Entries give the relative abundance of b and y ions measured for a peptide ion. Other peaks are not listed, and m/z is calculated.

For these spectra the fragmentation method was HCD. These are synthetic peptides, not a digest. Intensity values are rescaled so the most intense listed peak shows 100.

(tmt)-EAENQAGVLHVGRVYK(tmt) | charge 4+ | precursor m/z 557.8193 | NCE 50
430.250 <100> b2
559.292 <88> b3
359.213 <77> b1
673.335 <38> b4
376.276 <29> y1
539.339 <20> y2
475.803 <19> y6++
544.332 <14> y7++
638.407 <11> y3
801.394 <8> b5
426.269 <7> y5++
600.874 <7> y8++
678.919 <5> y10++
872.431 <5> b6
929.453 <5> b7
363.224 <3> y7+++
557.328 <3> y13+++
714.438 <3> y11++
851.530 <3> y5
950.598 <3> y6
1087.657 <3> y7
778.467 <2> y12++

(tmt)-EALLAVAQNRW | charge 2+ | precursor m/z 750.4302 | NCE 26
727.455 <100> b5
656.418 <86> b4
648.385 <84> b10++
826.524 <84> b6
844.442 <78> y7
543.334 <72> b3
1141.648 <72> y10
957.526 <60> y8
359.213 <59> b1
430.250 <48> b2
674.337 <41> y5
773.405 <40> y6
897.561 <38> b7
1070.611 <38> y9
1025.619 <16> b8
603.300 <14> y4
1139.662 <9> b9
475.241 <7> y3

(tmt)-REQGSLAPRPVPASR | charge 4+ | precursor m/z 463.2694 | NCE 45
430.241 <100> y4
626.362 <85> y6
175.119 <78> y1
450.759 <64> b6++
394.217 <56> b5++
486.277 <56> b7++
604.349 <27> y12++
515.314 <25> b2
787.426 <22> b5
475.780 <20> y9++
333.188 <16> y3
971.547 <15> b7
193.639 <14> b1++
440.262 <14> y8++
900.510 <14> b6
529.309 <13> y5
262.151 <10> y2
408.905 <9> b9+++
441.256 <9> b10+++
532.322 <9> y10++
759.441 <9> b12++
350.701 <8> b4++
575.838 <7> y11++
313.685 <6> y6++
386.271 <6> b1
474.279 <6> b11+++
530.309 <6> b13+++
534.804 <6> b8++
215.624 <5> y4++
258.161 <5> b2++
322.190 <5> b3++
700.394 <4> b4
612.854 <3> b9++
732.900 <3> y14++
1068.600 <3> b8
506.630 <2> b12+++
643.372 <2> b3
668.378 <2> y13++
838.476 <2> b14++
265.158 <1> y5++
559.320 <1> b14+++

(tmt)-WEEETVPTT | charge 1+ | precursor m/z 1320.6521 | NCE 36
803.377 <100> b4
904.425 <71> b5
674.335 <45> b3
545.292 <36> b2
416.250 <26> b1
1003.493 <9> b6
318.166 <4> y3
221.113 <2> y2

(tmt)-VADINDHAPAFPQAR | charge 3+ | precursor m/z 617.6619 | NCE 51
515.303 <100> b3
329.239 <26> b1
857.457 <23> b6
175.119 <16> y1
400.276 <16> b2
628.387 <14> b4
471.267 <13> y4
786.426 <13> y7
742.430 <8> b5
246.156 <4> y2
618.336 <4> y5
689.373 <4> y6
374.215 <1> y3
497.764 <1> y9++

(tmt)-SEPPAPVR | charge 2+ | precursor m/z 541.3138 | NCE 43
636.383 <100> y6
446.245 <67> b2
175.119 <53> y1
711.387 <43> b5
317.202 <25> b1
543.298 <22> b3
539.330 <12> y5
371.240 <9> y3
640.350 <4> b4
442.277 <3> y4
765.425 <3> y7

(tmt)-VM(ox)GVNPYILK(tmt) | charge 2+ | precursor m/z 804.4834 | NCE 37
376.276 <100> y1
862.560 <89> y5
489.360 <80> y2
329.239 <78> b1
602.444 <42> y3
746.407 <34> b5
976.603 <31> y6
632.364 <15> b4
1132.693 <14> y8
533.295 <13> b3
765.507 <12> y4
476.274 <10> b2
1006.523 <7> b7
1119.607 <6> b8
1075.671 <5> y7
1232.691 <3> b9

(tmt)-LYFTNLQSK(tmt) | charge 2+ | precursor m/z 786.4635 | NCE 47
343.254 <100> b1
506.318 <63> b2
463.308 <27> y2
653.386 <24> b3
376.276 <20> y1
868.477 <16> b5
754.434 <15> b4
591.366 <12> y3
704.450 <6> y4
919.541 <4> y6
818.493 <3> y5
981.561 <2> b6
1066.609 <2> y7
1229.673 <1> y8

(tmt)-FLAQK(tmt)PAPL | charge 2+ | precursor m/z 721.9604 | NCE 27
607.887 <100> b7++
523.842 <52> b5++
229.155 <17> y2
377.239 <17> b1
490.323 <12> b2
397.245 <10> y4
561.360 <9> b3
689.418 <7> b4
1046.676 <7> b5
754.502 <6> y5
953.598 <6> y7
1066.682 <5> y8
572.368 <4> b6++
656.413 <3> b8++
882.561 <3> y6